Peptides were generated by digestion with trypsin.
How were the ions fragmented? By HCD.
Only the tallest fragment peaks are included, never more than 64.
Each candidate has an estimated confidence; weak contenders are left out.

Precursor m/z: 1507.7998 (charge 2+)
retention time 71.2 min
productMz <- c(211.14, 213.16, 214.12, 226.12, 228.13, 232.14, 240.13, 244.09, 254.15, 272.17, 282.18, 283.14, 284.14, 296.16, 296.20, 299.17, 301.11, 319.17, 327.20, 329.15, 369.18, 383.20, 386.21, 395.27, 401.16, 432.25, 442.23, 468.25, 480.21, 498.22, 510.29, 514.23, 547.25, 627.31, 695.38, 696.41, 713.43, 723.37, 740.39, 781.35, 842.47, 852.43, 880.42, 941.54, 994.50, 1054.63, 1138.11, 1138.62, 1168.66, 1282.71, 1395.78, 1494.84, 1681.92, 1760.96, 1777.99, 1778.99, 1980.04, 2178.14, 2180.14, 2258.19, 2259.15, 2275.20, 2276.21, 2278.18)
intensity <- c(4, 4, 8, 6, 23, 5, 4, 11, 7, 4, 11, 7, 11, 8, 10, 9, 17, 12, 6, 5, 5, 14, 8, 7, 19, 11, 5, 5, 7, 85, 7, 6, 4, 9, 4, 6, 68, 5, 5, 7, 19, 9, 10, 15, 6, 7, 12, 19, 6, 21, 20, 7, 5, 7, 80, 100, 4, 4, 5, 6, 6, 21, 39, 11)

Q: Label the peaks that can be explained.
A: 232.14 is y2+ +GR, 319.17 is y3+ +S, 432.25 is y4+ +L, 713.43 is y7+ +PAL, 842.47 is y8+ +E, 941.54 is y9+ +V, 1054.63 is y10+ +I, 1168.66 is y11+ +N, 1282.71 is y12+ +N, 1395.78 is y13+ +I, 1494.84 is y14+ +V, 1777.99 is y16+ +PW, 1980.04 is y18+ +SD, 2178.14 is y20+ +PT, 2275.20 is y21+ +P, 1138.11 is y21++, 228.13 is b2+ +LN, 327.20 is b3+ +V, 442.23 is b4+ +D, 627.31 is b6+ +QG, 740.39 is b7+ +I, 696.41 is y7-NH3+, 1760.96 is y16-NH3+, 2258.19 is y21-NH3+, 723.37 is b7-NH3+, 211.14 is internal IP, 213.16 is internal VI, 214.12 is internal NV, 244.09 is internal DQ, 282.18 is internal PAL, 284.14 is internal PW, 296.16 is internal PPT, 299.17 is internal QGI, 301.11 is internal DQG, 329.15 is internal NVD, 395.27 is internal PALL, 401.16 is internal PTSD, 498.22 is internal PPTSD, 1138.62 is y21++ isotope, 1778.99 is y16+ isotope, 2276.21 is y21+ isotope

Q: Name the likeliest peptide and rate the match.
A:
  LNVDQGIPPTSDPWVINNIVEPALLSGR: high

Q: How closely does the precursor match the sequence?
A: Taking 1507.8009 as the calculated m/z, the error equals -0.7 ppm.

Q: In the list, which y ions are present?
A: y2, y3, y4, y7, y8, y9, y10, y11, y12, y13, y14, y16, y18, y20 and y21.

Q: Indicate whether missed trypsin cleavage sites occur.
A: Missed sites: 0.